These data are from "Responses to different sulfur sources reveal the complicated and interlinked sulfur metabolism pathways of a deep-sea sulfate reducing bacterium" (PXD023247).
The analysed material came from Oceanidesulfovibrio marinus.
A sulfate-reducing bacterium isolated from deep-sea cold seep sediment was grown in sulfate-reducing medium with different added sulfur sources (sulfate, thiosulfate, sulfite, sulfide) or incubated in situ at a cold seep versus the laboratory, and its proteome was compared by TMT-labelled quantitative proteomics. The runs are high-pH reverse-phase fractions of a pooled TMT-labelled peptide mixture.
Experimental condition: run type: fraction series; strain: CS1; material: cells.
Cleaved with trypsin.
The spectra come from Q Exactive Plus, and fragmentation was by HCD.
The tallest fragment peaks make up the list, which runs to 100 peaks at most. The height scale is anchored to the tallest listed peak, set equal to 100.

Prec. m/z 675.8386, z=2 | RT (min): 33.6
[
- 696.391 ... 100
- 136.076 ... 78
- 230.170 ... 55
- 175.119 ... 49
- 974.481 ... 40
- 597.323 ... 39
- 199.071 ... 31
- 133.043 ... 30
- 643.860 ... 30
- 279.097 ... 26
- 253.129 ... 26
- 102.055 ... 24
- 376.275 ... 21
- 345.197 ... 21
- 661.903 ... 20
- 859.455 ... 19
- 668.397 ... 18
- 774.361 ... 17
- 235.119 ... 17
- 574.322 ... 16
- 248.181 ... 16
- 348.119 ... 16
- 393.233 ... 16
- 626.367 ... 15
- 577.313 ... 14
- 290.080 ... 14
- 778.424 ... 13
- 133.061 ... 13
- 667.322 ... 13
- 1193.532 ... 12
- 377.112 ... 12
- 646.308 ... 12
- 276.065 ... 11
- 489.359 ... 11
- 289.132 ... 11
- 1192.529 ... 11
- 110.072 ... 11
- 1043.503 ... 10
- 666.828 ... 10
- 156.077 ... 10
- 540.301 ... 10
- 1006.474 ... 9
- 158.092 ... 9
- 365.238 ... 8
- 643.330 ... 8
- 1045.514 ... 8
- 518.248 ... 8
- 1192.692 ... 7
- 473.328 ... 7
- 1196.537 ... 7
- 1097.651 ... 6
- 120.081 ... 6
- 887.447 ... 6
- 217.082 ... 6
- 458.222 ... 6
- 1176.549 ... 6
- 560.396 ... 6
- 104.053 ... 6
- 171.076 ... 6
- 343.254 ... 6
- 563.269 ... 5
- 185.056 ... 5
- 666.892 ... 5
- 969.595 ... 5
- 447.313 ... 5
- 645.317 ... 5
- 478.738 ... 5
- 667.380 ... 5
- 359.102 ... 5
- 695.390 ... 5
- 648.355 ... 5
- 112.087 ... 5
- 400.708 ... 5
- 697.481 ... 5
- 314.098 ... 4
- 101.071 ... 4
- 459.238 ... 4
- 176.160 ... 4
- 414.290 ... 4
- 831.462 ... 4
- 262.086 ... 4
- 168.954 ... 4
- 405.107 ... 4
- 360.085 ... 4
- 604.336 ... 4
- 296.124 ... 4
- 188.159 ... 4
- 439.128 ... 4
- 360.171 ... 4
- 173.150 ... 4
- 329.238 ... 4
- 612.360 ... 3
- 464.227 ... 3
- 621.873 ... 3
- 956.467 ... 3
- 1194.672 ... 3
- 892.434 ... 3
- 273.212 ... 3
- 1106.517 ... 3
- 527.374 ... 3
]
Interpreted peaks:
175.119,y1
464.227,y4
577.313,y5
892.434,y7
1006.474,y8
345.197,b1
459.238,b2
645.317,b3
774.361,b4
887.447,b5
974.481,b6
1045.514,b7
1176.549,b8
158.092,y1-NH3
289.132,y2-NH3
360.171,y3-NH3
956.467,b6-H2O
859.455,a5
666.828,prec-H2O++
667.322,prec-NH3++
102.055,E immonium
104.053,M immonium
112.087,R-NH3 immonium
230.170,cleaved tag
Rank 1: [+229.1629]-DNWELSAMR
Confidence: high
Mods: a TMT 6/10/11-plex tag on the N-terminus
Monoisotopic mass: 1349.6601 Da
Error: +1.9 ppm
Cleavages seen: 8 of 8
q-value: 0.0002
Protein: Flagellar motor protein MotB (DQK91_13275, A0A6P1ZF66)
Stretches of unproven order: none